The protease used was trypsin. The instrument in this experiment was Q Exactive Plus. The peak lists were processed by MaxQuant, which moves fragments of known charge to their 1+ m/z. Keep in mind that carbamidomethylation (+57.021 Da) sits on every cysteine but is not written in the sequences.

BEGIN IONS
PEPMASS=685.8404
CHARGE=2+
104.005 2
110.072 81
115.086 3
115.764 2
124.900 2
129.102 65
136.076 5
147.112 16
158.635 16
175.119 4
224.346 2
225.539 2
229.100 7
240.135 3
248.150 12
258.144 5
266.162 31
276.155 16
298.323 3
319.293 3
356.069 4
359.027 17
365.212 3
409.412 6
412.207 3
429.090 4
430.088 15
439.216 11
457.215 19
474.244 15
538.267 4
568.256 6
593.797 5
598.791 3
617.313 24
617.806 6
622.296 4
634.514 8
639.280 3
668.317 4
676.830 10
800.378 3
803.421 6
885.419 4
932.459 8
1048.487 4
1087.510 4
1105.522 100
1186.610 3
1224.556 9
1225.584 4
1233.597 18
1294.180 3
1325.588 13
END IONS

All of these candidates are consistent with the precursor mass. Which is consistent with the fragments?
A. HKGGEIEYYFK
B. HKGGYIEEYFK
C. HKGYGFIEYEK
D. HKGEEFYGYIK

C, which is HKGYGFIEYEK. Matched fragment ions of the b and y series: 7 for A, 7 for B, 13 for C and 7 for D.

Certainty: firm
Assignments: 147.112 [y1+]; 276.155 [y2+]; 439.216 [y3+]; 568.256 [y4+]; 885.419 [y7+]; 1048.487 [y8+]; 1105.522 [y9+]; 1233.597 [y10+]; 617.313 [y10++]; 266.162 [b2+]; 803.421 [b7+]; 932.459 [b8+]; 1224.556 [b10+]; 129.102 [y1-H2O+]; 258.144 [y2-H2O+]; 1087.510 [y9-H2O+]; 248.150 [b2-H2O+]; 676.830 [precursor-H2O++]; 110.072 [imm H]; 136.076 [imm Y]